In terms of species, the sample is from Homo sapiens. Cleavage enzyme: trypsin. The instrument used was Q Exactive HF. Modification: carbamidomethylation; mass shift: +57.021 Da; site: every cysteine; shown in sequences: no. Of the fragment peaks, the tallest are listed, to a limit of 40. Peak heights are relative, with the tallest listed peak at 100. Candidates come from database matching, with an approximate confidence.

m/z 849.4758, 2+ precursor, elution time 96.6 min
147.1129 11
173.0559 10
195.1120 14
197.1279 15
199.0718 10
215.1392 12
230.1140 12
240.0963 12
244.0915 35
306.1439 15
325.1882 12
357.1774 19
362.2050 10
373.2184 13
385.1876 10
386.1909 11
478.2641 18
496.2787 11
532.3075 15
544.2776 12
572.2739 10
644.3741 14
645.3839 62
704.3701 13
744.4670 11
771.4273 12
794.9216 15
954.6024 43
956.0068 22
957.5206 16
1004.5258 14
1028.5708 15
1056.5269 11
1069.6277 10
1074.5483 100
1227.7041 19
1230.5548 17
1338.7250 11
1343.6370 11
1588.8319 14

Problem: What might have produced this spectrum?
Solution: ITQQGTDPLVLAVQSK
How sure: confident

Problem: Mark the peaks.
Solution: 147.1129 [y1]; 197.1279 [b2-H2O]; 215.1392 [b2]; 325.1882 [b3-H2O]; 362.2050 [y3]; 532.3075 [y5]; 744.4670 [y7]; 954.6024 [y9]; 1069.6277 [y10]; 1227.7041 [y12]; 1338.7250 [y13-NH3]

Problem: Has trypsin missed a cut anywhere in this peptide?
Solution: The peptide contains none.

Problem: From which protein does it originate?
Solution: Actin filament-associated protein 1 (AFAP1, Q8N556), residues 219 to 234.